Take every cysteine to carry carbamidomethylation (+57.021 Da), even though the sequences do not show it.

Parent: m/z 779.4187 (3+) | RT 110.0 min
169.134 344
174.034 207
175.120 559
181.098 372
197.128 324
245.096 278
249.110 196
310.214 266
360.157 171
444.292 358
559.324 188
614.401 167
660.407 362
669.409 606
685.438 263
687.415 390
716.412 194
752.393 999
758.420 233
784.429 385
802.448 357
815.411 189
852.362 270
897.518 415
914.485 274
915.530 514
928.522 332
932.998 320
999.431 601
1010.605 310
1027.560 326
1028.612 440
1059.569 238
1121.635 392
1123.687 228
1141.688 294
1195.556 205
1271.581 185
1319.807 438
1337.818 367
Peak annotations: internal PV-CO (169.134); y1 (175.120); b2-CH4SO (181.098); internal PV (197.128); b2 (245.096); internal PVL (310.214); internal FE[Dehydrated]T (360.157); y4 (444.292); y5 (559.324); y12-H2O++ (660.407); y12++ (669.409); y6 (687.415); y7-H2O (784.429); y7 (802.448); b7 (852.362); y8-H2O (897.518); y8 (915.530); b8 (999.431); y9-H2O (1010.605); y9 (1028.612); y10-H2O (1123.687); y10 (1141.688); b10 (1195.556); y12-H2O (1319.807); y12 (1337.818)
Interpretation: M[Oxidation]PTFFE[Dehydrated]TFPVLLLDKDGIVR (toss-up, 40%); M[Oxidation]PTFFETFPVLLLD[Dehydrated]KDGIVR (long shot, 15%); M[Oxidation]PT[Dehydrated]FFETFPVLLLDKDGIVR (long shot, 15%); M[Oxidation]PTFFET[Dehydrated]FPVLLLDKDGIVR (long shot, 15%)
Localization is not certain.
Measured neutral mass: 2335.234 Da

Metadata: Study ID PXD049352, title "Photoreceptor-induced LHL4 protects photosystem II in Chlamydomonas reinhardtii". Sample from Chlamydomonas reinhardtii. The study examines how the LHC-like protein LHL4, induced by UV-B and blue light photoreceptor signalling in Chlamydomonas reinhardtii, protects photosystem II under light stress. Crosslinking mass spectrometry was applied to LHL4-containing blue native gel bands from thylakoids to map its interaction with monomeric photosystem II core complexes. Cleaved with trypsin. Acquired on Orbitrap Exploris 480.